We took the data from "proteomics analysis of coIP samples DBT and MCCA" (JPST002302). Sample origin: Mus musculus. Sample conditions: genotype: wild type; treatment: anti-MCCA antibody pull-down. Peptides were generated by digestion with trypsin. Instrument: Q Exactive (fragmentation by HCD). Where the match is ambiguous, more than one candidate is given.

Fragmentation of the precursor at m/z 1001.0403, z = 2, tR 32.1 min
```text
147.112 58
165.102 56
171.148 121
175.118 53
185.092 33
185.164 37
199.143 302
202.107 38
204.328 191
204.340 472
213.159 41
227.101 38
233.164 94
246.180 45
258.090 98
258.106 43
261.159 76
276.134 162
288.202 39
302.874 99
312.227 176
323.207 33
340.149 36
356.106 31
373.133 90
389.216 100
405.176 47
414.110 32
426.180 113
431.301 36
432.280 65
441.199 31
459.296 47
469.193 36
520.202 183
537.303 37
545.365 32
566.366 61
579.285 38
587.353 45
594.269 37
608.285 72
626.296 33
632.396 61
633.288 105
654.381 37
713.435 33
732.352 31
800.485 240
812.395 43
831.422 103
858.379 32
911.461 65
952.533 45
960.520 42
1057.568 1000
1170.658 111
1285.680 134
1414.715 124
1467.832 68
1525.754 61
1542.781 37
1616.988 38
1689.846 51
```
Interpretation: VVIFQEDIPC[Carbamidomethyl]PASLSVVK 99%
Modifications: carbamidomethylation on C10 | Cleavages seen: 14 of 17 | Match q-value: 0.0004 | Source protein: Caveolae-associated protein 4 (Cavin4, A2AMM0) | Taxon: Mus musculus | Precursor neutral mass: 2000.066 Da
Fragment matches:
ion	m/z
y1	147.112
a2	171.148
internal VI-28	185.164
b2	199.143
internal VI	213.159
internal IF-28	233.164
y2	246.180
internal PC[Carbamidomethyl]	258.090
internal QE	258.106
internal IF	261.159
internal FQ	276.134
b3	312.227
internal QED	373.133
internal IFQ	389.216
internal FQE	405.176
internal PC[Carbamidomethyl]PA	426.180
a4	431.301
y4	432.280
b4	459.296
internal FQED	520.202
y5	545.365
b5	587.353
internal PC[Carbamidomethyl]PASL	626.296
y6	632.396
y8	800.485
b7	831.422
y9	960.520
y10	1057.568
y11	1170.658
y12	1285.680
y13	1414.715
y14-17	1525.754
y14	1542.781
y15	1689.846